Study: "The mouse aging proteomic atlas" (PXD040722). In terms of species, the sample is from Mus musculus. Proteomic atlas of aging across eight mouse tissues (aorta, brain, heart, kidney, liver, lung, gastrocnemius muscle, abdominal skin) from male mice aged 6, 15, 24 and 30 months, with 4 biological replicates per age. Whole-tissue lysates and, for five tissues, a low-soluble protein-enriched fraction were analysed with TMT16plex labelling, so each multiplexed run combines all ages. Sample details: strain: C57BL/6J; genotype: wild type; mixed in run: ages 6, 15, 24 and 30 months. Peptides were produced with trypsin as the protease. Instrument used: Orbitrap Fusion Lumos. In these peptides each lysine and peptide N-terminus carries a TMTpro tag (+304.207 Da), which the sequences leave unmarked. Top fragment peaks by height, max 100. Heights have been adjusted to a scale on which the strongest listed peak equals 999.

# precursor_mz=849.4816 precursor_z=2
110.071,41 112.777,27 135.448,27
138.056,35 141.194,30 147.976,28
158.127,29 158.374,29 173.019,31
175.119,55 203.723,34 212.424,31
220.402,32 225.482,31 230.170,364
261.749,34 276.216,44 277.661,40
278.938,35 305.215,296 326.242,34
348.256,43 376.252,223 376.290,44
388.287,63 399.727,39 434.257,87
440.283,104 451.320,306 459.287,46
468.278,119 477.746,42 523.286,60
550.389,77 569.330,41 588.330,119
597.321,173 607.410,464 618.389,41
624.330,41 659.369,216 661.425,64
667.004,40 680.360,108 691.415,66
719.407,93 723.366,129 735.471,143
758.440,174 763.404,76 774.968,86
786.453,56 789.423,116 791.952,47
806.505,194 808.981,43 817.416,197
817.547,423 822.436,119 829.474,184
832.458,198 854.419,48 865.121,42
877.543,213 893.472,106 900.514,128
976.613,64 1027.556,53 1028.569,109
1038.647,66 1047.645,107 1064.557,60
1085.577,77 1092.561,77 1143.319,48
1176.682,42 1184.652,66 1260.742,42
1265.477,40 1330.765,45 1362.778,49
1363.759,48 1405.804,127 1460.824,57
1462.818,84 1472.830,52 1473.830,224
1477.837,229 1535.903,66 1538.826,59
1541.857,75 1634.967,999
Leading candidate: YEM[Oxidation]HPLGVK, 98%
Explained intensity: 25% | Bonds covered: 6 of 8 | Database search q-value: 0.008 | Protein match: D-beta-hydroxybutyrate dehydrogenase, mitochondrial (Bdh1, Q80XN0) | Organism: Mus musculus | Residues whose order the peaks leave open: M3-H4, P5-L6
Peak labels: 607.410 (y3) | 817.547 (y5) | 451.320 (y1) | 305.215 (cleaved tag) | 817.416 (b4-64) | 597.321 (b2) | 468.278 (b1) | 680.360 (b3-64) | 440.283 (a1) | 550.389 (y2) | 1027.556 (b6-64) | 110.071 (imm(H)) | 569.330 (a2) | 624.330 (b8(2+))